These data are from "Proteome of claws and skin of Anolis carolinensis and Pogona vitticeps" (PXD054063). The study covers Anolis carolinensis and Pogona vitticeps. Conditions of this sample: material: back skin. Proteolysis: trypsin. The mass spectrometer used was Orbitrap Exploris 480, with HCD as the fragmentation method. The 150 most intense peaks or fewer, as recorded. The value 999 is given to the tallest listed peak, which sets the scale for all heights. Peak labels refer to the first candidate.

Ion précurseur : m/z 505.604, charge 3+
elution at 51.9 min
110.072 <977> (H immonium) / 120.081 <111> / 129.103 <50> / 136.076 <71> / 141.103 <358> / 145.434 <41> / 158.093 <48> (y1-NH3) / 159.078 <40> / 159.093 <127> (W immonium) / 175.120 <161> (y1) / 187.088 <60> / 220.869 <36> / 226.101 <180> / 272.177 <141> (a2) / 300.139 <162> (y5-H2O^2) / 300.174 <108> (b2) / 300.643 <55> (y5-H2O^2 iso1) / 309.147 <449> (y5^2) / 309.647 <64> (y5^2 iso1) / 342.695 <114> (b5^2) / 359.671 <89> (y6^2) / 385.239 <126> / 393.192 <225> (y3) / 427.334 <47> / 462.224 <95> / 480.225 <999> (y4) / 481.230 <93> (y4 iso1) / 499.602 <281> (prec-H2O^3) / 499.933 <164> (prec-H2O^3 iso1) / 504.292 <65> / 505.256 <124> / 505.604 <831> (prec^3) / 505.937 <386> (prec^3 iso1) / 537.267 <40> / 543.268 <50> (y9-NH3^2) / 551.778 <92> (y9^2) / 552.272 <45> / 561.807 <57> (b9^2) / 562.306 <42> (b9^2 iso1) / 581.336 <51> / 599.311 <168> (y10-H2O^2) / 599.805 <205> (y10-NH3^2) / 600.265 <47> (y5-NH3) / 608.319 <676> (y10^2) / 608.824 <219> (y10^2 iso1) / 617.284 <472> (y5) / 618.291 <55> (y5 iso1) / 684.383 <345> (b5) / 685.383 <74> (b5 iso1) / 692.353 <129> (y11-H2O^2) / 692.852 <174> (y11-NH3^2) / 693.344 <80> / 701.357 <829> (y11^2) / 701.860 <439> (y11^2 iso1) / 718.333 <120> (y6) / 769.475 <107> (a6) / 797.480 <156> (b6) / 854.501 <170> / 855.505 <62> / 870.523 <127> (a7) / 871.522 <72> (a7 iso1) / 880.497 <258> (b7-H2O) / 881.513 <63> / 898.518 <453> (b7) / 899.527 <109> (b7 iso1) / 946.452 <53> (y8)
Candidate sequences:
1) LWIRDITHSSMR, probability 0.99
Mods: none
Molecular formula: C66H107N21O18S
Monoisotopic mass: 1513.7824 Da
Intensity explained: 85%
Cleavages seen: 10 of 11
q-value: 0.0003
Observed mass: 1513.790 Da